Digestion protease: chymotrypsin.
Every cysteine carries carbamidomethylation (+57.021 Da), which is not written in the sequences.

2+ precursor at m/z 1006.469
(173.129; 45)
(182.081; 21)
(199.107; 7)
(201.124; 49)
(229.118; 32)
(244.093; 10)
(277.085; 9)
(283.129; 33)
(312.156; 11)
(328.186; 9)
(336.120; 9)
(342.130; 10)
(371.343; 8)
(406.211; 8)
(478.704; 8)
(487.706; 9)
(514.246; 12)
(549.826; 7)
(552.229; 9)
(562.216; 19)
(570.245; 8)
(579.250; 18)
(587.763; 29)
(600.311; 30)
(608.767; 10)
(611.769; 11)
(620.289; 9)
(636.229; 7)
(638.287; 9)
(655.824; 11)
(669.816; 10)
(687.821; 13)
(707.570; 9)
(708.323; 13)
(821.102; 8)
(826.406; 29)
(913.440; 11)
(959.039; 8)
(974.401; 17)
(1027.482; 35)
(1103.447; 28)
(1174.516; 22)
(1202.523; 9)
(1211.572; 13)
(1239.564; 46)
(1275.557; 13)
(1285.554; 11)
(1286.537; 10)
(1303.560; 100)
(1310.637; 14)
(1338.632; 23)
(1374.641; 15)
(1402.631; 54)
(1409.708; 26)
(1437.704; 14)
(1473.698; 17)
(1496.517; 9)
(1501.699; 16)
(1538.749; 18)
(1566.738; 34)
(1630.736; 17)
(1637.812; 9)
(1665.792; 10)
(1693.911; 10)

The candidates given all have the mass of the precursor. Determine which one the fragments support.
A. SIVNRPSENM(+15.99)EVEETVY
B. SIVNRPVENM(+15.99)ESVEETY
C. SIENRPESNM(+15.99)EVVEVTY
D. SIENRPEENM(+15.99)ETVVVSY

SIENRPESNM(+15.99)EVVEVTY, choice C. Compare the matched b and y ions: 4 for A, 3 for B, 14 for C and 5 for D.

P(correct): 0.99
Annotation:
- 173.129: a2
- 182.081: y1
- 201.124: b2
- 229.118: int EV
- 244.093: int EN
- 277.085: int M(+15.99)E
- 283.129: y2
- 312.156: b3-H2O
- 328.186: int EVV
- 514.246: b9^2
- 579.250: b10-NH3^2
- 587.763: b10^2
- 600.311: b5
- 826.406: b7
- 913.440: b8
- 1027.482: b9
- 1174.516: b10
- 1239.564: b11-CH4SO
- 1275.557: a11
- 1285.554: b11-H2O
- 1286.537: b11-NH3
- 1303.560: b11
- 1338.632: b12-CH4SO
- 1374.641: a12
- 1402.631: b12
- 1437.704: b13-CH4SO
- 1473.698: a13
- 1501.699: b13
- 1566.738: b14-CH4SO
- 1630.736: b14